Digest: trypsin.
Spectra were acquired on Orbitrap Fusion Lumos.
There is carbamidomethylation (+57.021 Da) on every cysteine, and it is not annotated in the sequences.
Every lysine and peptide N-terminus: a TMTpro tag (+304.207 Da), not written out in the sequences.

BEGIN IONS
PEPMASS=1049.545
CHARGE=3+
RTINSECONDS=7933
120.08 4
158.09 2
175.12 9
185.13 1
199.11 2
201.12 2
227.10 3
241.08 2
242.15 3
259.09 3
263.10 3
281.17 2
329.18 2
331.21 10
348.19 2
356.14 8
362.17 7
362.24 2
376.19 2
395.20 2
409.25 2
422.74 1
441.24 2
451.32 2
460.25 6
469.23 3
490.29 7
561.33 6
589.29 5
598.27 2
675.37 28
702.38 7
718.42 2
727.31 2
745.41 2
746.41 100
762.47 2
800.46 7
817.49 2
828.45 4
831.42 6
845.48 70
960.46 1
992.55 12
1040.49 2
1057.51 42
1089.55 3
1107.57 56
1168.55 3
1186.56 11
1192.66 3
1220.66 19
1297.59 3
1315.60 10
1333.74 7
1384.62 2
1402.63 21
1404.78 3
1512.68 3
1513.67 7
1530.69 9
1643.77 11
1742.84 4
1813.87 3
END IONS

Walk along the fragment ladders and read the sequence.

Precursor m/z 1049.545, charge 3+, neutral mass 3145.613 Da.

y series, C-terminal end first, starting from the mass of water plus a proton (19.018):
y1 175.12: +156.10 = R
y? 331.21: +156.09 = tentatively R, or G + V, order unknown
y? 460.25: +129.04 = E
y? 589.29: +129.04 = E
y? 702.38: +113.09 = L/I
y? 831.42: +129.04 = E
y? 960.46: +129.04 = E
y? 1057.51: +97.05 = P
y? 1186.56: +129.05 = E
y? 1315.60: +129.04 = E
y? 1402.63: +87.03 = S
y? 1530.69: +128.06 = Q
y? 1643.77: +113.08 = L/I
y? 1742.84: +99.07 = V
y? 1813.87: +71.03 = A
MH+ - last y ion: 1332.75 = residues not identified by this step

Start at 1.007 (a proton) and follow the b series from the N-terminus:
b1 362.24: +361.23 = G with the terminal +304.21
b2 490.29: +128.05 = Q
b3 561.33: +71.04 = A
b4 675.37: +114.04 = N
b5 746.41: +71.04 = A
b6 845.48: +99.07 = V
b7 992.55: +147.07 = F
b8 1107.57: +115.02 = D
b9 1220.66: +113.09 = L/I
b10 1333.74: +113.08 = L/I
b11 1404.78: +71.04 = A

Reading, N- to C-terminus: GQANAVFDLLAVLQSEEPEELEE[156.09]R (unresolved stretches are given as masses). Any L could be I.

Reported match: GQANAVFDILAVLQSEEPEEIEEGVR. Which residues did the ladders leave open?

- GV: calculated 156.090, observed 156.09
Its calculated mass is 3145.610 Da, and the precursor gives 3145.613.

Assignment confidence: 0.99
Identified fragments: 175.12 y1, 331.21 y3, 460.25 y4, 589.29 y5, 702.38 y6, 831.42 y7, 960.46 y8, 1057.51 y9, 1186.56 y10, 1315.60 y11, 1402.63 y12, 1530.69 y13, 1643.77 y14, 1742.84 y15, 1813.87 y16, 362.24 b1, 490.29 b2, 561.33 b3, 675.37 b4, 746.41 b5, 845.48 b6, 992.55 b7, 1107.57 b8, 1220.66 b9, 1333.74 b10, 1404.78 b11, 158.09 y1-NH3, 1040.49 y9-NH3, 1168.55 y10-H2O, 1297.59 y11-H2O, 1384.62 y12-H2O, 1512.68 y13-H2O, 1513.67 y13-NH3, 828.45 b6-NH3, 718.42 a5, 817.49 a6, 1192.66 a9, 185.13 internal LA, 199.11 internal EP-CO, 227.10 internal EP, 241.08 internal EE-H2O, 242.15 internal LQ, 259.09 internal EE, 263.10 internal FD, 329.18 internal LQS, 356.14 internal EEP, 362.17 internal VFD, 376.19 internal FDI, 469.23 internal PEEI, 598.27 internal PEEIE, 727.31 internal PEEIEE, 120.08 F immonium